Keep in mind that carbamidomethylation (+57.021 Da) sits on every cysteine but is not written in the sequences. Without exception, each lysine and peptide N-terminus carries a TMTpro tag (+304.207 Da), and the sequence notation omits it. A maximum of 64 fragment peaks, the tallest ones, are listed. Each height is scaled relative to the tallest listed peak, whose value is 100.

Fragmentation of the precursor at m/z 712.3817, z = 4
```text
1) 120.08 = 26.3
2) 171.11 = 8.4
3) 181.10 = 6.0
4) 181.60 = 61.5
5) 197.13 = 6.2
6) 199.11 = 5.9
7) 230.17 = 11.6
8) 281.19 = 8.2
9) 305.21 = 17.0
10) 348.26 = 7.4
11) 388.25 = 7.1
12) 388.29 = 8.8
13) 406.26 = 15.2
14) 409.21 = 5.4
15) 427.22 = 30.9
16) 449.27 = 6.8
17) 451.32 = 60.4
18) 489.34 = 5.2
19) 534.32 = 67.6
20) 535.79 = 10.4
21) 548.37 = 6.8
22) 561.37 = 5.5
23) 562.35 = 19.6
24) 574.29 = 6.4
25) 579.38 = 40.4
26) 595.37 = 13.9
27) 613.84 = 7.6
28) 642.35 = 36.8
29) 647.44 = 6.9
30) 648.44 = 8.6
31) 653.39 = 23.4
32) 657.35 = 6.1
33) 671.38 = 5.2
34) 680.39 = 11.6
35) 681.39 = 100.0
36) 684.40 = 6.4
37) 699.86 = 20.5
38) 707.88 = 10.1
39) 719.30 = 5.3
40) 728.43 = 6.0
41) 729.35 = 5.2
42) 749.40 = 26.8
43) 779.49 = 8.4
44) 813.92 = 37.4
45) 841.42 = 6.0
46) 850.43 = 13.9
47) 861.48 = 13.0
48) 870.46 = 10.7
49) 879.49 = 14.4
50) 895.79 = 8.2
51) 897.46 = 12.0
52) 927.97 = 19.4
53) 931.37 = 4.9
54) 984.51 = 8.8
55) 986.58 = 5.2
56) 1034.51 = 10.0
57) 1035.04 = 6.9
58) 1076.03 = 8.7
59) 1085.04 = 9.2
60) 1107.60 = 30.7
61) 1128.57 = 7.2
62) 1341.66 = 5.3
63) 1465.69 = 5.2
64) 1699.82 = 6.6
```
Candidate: TQFPTLDIEVDGGVGPDTVQK and a sodium ion in place of a proton (+21.982 Da), position not fixed by the fragments, 0.90
Protein's organism: Mus musculus
Measured neutral mass: 2845.498 Da
Marked peaks: y1 451.32; y2 579.38; y4 779.49; y7²⁺ 535.79; y9²⁺ 613.84; y10²⁺ 642.35; y11²⁺ 699.86; y12²⁺ 749.40; y13²⁺ 813.92; y14²⁺ 870.46; y15²⁺ 927.97; y16²⁺ 984.51; y17²⁺ 1035.04; b1 406.26; b2 534.32; b3 681.39; b5 879.49; b7 1107.60; y2-H2O 561.37; y2-NH3 562.35; b5-H2O 861.48; a3 653.39; parent-H2O⁴⁺ 707.88; internal PT-CO 171.11; internal PT-H2O 181.10; internal PT 199.11; internal PTLD 427.22; F immonium 120.08; intact tag 305.21

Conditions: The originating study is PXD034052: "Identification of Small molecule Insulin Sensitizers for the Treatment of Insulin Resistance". Sample source (organism): Mus musculus. Reduction, alkylation, SP3 cleanup, trypsin/Lys-C digestion, TMTpro-16plex labelling, pooling, basic pH reverse-phase fractionation (24 fractions, 12 analysed), stage-tip desalting, LC-MS/MS on Orbitrap Eclipse. Experimental condition: multiplex: pooled TMTpro-16plex channels of mixed experimental conditions. Peptides were generated by digestion with trypsin. Instrument used: Orbitrap Eclipse. Fragmentation used: HCD.